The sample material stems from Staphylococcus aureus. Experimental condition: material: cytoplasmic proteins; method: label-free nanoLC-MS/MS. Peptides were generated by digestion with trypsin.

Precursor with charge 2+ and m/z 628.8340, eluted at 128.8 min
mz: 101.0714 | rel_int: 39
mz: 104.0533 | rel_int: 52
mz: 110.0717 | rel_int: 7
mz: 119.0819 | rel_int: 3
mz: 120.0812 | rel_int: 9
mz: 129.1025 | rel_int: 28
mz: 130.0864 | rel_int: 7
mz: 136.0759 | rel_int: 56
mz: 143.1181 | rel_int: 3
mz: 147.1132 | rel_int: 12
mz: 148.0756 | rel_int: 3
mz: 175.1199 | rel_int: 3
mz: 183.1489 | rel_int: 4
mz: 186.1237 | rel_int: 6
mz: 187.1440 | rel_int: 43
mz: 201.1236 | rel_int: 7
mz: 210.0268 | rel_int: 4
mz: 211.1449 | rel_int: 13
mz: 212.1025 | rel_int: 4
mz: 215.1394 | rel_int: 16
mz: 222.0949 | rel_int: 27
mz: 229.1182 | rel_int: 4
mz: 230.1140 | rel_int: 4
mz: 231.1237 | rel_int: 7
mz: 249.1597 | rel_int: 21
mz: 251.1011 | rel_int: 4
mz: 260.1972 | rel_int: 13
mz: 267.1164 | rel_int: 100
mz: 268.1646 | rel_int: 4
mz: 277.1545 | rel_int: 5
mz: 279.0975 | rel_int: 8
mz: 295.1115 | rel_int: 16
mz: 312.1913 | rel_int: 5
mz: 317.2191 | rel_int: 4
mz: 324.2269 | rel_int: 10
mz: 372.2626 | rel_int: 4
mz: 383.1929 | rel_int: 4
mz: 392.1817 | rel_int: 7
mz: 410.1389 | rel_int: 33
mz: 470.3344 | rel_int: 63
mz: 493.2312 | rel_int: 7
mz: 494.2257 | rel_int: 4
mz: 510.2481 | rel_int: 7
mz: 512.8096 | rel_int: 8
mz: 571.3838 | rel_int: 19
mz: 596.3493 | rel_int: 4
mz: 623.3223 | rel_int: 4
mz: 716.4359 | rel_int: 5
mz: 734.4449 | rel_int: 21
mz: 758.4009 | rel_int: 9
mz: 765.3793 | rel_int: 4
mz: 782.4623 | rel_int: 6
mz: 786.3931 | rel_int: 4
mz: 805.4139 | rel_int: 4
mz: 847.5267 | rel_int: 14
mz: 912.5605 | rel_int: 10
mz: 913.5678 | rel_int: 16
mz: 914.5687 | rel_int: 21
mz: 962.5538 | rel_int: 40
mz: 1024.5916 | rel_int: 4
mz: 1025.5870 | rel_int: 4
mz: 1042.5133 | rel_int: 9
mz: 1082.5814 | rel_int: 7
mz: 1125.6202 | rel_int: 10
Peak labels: 147.1132 = y1, 260.1972 = y2, 470.3344 = y4, 571.3838 = y5, 734.4449 = y6, 847.5267 = y7, 962.5538 = y8, 1125.6202 = y9, 295.1115 = b2, 410.1389 = b3, 129.1025 = y1-H2O, 130.0864 = y1-NH3, 716.4359 = y6-H2O, 267.1164 = a2, 183.1489 = PL-CO internal, 201.1236 = DL-CO internal, 211.1449 = PL internal, 229.1182 = DL internal, 249.1597 = LY-CO internal, 251.1011 = YD-CO internal, 277.1545 = LY internal, 279.0975 = YD internal, 312.1913 = TPL internal, 324.2269 = PLI internal, 392.1817 = YDL internal, 493.2312 = DLYT internal, 104.0533 = Imm-M, 136.0759 = Imm-Y
Peptide call: MYDLYTPLIK
Confidence: uncertain
Other candidates: MYDIYTPLIK (uncertain)